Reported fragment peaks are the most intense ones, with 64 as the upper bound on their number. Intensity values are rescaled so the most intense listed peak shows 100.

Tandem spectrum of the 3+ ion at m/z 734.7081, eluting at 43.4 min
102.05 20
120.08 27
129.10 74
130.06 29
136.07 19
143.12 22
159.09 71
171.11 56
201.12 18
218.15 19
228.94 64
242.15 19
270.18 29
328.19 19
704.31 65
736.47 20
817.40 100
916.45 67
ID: VAVTWVESWEVVLNDEQKA, probability 0.90
Modifications: none | Molecular formula: C100H152N24O32 | Calculated mass: 2201.1004 Da | Share of listed intensity explained: 63% | Cleavages seen: 6 of 18 | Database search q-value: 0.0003 | Protein match: Spermidine/putrescine import ATP-binding protein PotA (potA, Q9KS33) | Position in protein: 359-377 | Taxon: Vibrio cholerae | Precursor neutral mass: 2201.102 Da | Residues the ladder does not order: V1-A2, W5-V12, N14-Q17, K18-A19
Explained peaks:
817.40  y7
159.09  imm. W
916.45  y15^2
704.31  y6
171.11  b2
270.18  b3
143.12  a2
102.05  imm. E
218.15  y2
201.12  y2-NH3

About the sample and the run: This one is from Vibrio cholerae O1 biovar El Tor str. N16961. Enzyme: trypsin. Run on Q Exactive Plus, fragmented with HCD.